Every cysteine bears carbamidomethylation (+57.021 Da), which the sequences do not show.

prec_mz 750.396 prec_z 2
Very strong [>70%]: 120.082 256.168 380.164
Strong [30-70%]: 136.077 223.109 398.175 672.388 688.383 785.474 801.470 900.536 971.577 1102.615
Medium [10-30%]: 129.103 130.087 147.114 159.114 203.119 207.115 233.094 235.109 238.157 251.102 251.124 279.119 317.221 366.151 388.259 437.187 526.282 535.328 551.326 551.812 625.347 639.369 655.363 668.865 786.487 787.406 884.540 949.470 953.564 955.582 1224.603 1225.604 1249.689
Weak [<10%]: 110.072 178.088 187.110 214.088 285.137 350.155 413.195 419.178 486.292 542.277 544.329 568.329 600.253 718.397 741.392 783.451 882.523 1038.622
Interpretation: YSFMAVIH(+15.99)FAGLK (confidence 95%)
Elemental formula: C72H106N16O17S | Calculated monoisotopic mass: 1498.7643 Da | Backbone bonds with an ion: 11 of 12 | Source protein: UDP-glucose 4-epimerase (GALE, Q14376) | Protein positions: 80-92 | Protein's organism: Homo sapiens | Neutral mass: 1498.777 Da | Order not fixed by the main ion series: G11-L12
Fragment assignments: 147.114 is y1+, 317.221 is y3+, 388.259 is y4+, 535.328 is y5+, 688.383 is y6+, 801.470 is y7+, 900.536 is y8+, 971.577 is y9+, 486.292 is y9++, 1102.615 is y10+, 551.812 is y10++, 1249.689 is y11+, 625.347 is y11++, 668.865 is y12++, 251.102 is b2+, 398.175 is b3+, 600.253 is b5+, 129.103 is y1-H2O+, 130.087 is y1-NH3+, 233.094 is b2-H2O+, 380.164 is b3-H2O+, 223.109 is a2+, 741.392 is precursor-H2O++, 207.115 is internal-SF-CO, 235.109 is internal-SF, 251.124 is internal-FM-CO, 279.119 is internal-FM, 350.155 is internal-FMA, 366.151 is internal-SFM, 437.187 is internal-SFMA, 110.072 is H immonium, 120.082 is F immonium, 136.077 is Y immonium

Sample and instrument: Origin (species): Homo sapiens. The peptides come from proteins digested with trypsin. Fragmentation mode: HCD.